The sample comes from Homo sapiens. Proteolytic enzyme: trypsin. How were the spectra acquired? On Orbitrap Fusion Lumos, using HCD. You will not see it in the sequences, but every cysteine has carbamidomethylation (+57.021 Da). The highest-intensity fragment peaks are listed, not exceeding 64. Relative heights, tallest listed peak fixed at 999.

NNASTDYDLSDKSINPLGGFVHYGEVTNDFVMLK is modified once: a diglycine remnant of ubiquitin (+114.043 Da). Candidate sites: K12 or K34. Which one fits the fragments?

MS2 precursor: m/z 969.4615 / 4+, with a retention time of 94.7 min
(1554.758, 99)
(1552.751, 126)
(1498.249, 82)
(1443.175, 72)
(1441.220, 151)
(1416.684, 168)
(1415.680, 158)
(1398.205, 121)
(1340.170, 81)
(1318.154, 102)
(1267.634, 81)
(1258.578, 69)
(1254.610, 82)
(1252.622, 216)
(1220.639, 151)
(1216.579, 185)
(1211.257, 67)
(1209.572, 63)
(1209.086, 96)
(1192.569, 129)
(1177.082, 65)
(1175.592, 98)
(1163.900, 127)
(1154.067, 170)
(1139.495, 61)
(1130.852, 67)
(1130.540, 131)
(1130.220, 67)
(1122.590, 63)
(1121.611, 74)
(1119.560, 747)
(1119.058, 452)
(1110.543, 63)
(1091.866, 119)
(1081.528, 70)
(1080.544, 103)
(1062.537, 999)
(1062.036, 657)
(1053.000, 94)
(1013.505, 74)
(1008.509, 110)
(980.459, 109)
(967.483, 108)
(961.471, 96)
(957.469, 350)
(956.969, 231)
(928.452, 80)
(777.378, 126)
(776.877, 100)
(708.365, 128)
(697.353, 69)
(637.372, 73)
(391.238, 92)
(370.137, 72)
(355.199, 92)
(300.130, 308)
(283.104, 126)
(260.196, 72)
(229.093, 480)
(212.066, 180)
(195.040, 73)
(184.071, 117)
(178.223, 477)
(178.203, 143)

The modification is assigned to K12: NNASTDYDLSDK[GG]SINPLGGFVHYGEVTNDFVMLK. With the modification on K12 there is a fit to y19(3+) at 708.365, y11 at 1252.622 and y12 at 1415.680; with it on K34 there is not.

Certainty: 99%
Peak labels:
m/z 212.066: b2-17
m/z 229.093: b2
m/z 260.196: y2
m/z 283.104: b3-17
m/z 300.130: b3
m/z 370.137: b4-17
m/z 391.238: y3
m/z 637.372: y5
m/z 708.365: y19(3+)
m/z 776.877: y13(2+)
m/z 777.378: y13(2+)+i
m/z 928.452: y16(2+)
m/z 956.969: y17(2+)
m/z 957.469: y17(2+)+i
m/z 967.483: y8
m/z 1013.505: y18(2+)
m/z 1062.036: y19(2+)
m/z 1062.537: y19(2+)+i
m/z 1110.543: y20-17(2+)
m/z 1119.058: y20(2+)
m/z 1119.560: y20(2+)+i
m/z 1175.592: y21(2+)
m/z 1192.569: y31(3+)
m/z 1252.622: y11
m/z 1340.170: y23(2+)
m/z 1415.680: y12
m/z 1416.684: y12+i
m/z 1441.220: y25(2+)
m/z 1552.751: y13